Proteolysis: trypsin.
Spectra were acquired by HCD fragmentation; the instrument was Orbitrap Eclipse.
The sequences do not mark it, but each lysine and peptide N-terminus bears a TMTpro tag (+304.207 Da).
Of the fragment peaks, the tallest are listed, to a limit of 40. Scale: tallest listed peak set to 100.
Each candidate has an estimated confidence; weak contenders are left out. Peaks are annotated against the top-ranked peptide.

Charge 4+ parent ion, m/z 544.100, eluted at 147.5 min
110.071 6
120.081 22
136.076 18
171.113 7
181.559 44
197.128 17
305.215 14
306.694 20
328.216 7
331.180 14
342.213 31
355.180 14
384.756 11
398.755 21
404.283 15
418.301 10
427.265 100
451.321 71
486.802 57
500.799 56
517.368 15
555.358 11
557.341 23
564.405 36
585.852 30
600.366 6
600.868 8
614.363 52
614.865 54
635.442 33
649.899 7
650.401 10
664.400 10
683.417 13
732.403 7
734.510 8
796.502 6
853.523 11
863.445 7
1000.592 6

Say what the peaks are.
| m/z | ion |
|---|---|
| 451.321 | y1 +K |
| 564.405 | y2 +L |
| 635.442 | y3 +A |
| 734.510 | y4 +V |
| 418.301 | b1 +I |
| 555.358 | b2 +H |
| 306.694 | b3²⁺ +G |
| 683.417 | b4 +A |
| 342.213 | b4²⁺ |
| 796.502 | b5 +L |
| 398.755 | b5²⁺ |
| 853.523 | b6 +G |
| 427.265 | b6²⁺ |
| 1000.592 | b7 +F |
| 500.799 | b7²⁺ |
| 557.341 | b8²⁺ +L |
| 585.852 | b9²⁺ +G |
| 614.363 | b10²⁺ +G |
| 171.113 | int LG |
| 110.071 | immonium H |
| 120.081 | immonium F |
| 305.215 | intact tag |
| 614.865 | b10²⁺+i |

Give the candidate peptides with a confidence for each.
IHGALGFLGGVLVALK (prob. 99%)